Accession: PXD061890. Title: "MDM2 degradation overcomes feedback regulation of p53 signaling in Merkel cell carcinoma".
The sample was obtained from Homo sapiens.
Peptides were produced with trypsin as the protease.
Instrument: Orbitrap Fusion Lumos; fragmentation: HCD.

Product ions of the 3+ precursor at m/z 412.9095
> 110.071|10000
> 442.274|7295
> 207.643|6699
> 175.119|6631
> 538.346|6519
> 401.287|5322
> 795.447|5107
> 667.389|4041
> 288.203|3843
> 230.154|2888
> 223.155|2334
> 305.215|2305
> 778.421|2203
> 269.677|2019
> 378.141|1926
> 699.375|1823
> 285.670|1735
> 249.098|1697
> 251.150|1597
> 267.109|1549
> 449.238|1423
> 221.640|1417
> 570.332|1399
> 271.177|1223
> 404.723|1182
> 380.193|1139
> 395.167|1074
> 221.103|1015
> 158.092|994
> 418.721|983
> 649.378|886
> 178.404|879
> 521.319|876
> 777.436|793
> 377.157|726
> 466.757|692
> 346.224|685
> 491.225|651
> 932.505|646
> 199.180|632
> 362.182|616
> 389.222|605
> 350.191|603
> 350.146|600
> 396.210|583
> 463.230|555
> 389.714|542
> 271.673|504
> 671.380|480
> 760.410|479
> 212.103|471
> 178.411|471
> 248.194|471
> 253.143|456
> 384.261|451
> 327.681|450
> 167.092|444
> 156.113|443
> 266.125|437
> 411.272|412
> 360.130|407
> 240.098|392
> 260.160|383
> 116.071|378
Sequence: [TMTpro]-HQEHILR [99%]
Modified residues: a TMTpro tag on the N-terminus; Elemental formula: C48[13C]7H90N16[15N]2O14; Precursor error: +0.6 ppm; Share of listed intensity explained: 75%; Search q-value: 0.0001; Protein: Transcription intermediary factor 1-beta (TRIM28, Q13263); Protein positions: 341-347; Species: Homo sapiens; Measured neutral mass: 1235.707 Da
Ions assigned: Imm-H (110.07), b_1 (442.27), y_1 (175.12), y_4 (538.35), y_3 (401.29), y_6 (795.45), y_5 (667.39), y_2 (288.20), int. HI-CO (223.16), intact tag (305.22), y_6-NH3 (778.42), y_4++ (269.68), b_3 (699.38), b_2++ (285.67), int. EH-H2O (249.10), int. HI (251.15), int. EH (267.11), b_1++ (221.64), b_2 (570.33), y_2-NH3 (271.18), int. EHI (380.19), int. QEH (395.17), y_1-NH3 (158.09), b_4++ (418.72), y_5-H2O (649.38), y_4-NH3 (521.32), y_6-H2O (777.44), int. QEH-H2O (377.16), int. EHI-H2O (362.18), y_6-H2O++ (389.22), b_3++ (350.19), y_6-NH3++ (389.71), a_3 (671.38), y_3-NH3 (384.26)